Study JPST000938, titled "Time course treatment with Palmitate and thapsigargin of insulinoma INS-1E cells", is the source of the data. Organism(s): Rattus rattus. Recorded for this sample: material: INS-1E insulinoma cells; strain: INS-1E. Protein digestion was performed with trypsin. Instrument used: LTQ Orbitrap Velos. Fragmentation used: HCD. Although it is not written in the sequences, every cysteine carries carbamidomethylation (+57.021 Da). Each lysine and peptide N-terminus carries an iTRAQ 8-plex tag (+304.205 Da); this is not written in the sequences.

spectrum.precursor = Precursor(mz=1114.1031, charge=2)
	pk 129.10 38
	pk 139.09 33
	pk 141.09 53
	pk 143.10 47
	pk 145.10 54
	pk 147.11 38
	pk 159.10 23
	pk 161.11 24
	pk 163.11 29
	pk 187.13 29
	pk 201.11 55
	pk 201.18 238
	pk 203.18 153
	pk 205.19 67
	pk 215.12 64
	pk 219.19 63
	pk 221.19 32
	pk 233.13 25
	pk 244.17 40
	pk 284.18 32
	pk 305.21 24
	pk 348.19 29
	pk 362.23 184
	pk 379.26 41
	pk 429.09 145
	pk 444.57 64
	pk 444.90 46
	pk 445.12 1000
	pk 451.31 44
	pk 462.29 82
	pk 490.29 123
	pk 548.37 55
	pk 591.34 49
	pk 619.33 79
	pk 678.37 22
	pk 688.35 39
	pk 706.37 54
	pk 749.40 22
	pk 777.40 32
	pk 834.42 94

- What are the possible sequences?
  1. GQESAGIVTSDGSSVPK	confident

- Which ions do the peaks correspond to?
  362.23,b1
490.29,b2
834.42,b6
462.29,a2
619.33,b3
548.37,y2
706.37,b4
451.31,y1
688.35,b4-H2O
777.40,b5
305.21,tag ion
749.40,a5
678.37,a4

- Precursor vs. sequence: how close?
  From the calculated m/z, 1114.1049, an error of -1.6 ppm follows.

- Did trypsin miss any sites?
  No.